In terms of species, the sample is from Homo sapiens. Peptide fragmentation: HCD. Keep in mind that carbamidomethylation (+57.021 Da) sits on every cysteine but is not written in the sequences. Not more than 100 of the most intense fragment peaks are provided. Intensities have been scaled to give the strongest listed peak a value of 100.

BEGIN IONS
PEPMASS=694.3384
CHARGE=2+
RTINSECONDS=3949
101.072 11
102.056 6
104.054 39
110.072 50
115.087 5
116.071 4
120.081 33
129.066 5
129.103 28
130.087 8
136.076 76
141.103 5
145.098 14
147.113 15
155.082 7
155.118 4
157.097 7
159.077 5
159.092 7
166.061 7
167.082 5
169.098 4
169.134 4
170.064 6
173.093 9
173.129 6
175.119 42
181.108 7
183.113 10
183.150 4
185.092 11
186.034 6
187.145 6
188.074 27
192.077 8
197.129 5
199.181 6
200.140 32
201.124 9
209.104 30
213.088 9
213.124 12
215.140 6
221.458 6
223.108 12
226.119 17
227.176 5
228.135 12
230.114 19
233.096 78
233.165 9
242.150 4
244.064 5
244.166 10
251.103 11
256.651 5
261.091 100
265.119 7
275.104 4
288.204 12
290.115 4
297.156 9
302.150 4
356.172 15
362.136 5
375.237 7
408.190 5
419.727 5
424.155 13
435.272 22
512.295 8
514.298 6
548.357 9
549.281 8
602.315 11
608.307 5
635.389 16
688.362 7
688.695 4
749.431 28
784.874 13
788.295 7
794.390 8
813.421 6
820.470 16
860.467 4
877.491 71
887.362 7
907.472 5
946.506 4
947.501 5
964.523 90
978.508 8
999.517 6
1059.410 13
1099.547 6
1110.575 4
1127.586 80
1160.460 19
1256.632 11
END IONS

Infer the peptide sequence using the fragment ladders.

The precursor ion (m/z 694.3384, charge 2+) has a neutral mass of 1386.662 Da.

y ions in order from the C-terminus, measured from water plus a proton (19.018):
y1 175.119: +156.101 = R
y2 288.204: +113.085 = L/I
y3 435.272: +147.068 = F
y4 548.357: +113.085 = L/I
y5 635.389: +87.032 = S
y6 749.431: +114.042 = N
y7 820.470: +71.039 = A
y8 877.491: +57.021 = G
y9 964.523: +87.032 = S
y10 1127.586: +163.063 = Y
y11 1256.632: +129.046 = E
Taking the last y ion from MH+ leaves 131.04 = M

b series, read from the N-terminus, beginning at a proton (1.007):
b2 261.091: +260.084 = tentatively E + M, order unknown
b3 424.155: +163.064 = Y

Spectrum assigned to MEYSGANSIFLR (calc. 1386.660 Da). Telling L from I takes more than these masses.

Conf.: 0.99
Assigned peaks: 101.072 (int(GA-CO)), 102.056 (imm E), 104.054 (imm M), 120.081 (imm F), 129.066 (int(GA)), 136.076 (imm Y), 173.129 (int(SI-CO)), 175.119 (y(1)+), 183.113 (int(SI-H2O)), 201.124 (int(SI)), 223.108 (int(YS-CO)), 233.096 (a(2)+), 251.103 (int(YS)), 261.091 (b(2)+), 288.204 (y(2)+), 424.155 (b(3)+), 435.272 (y(3)+), 548.357 (y(4)+), 635.389 (y(5)+), 749.431 (y(6)+), 820.470 (y(7)+), 860.467 (y(8)-NH3+), 877.491 (y(8)+), 946.506 (y(9)-H2O+), 947.501 (y(9)-NH3+), 964.523 (y(9)+), 1127.586 (y(10)+), 1256.632 (y(11)+)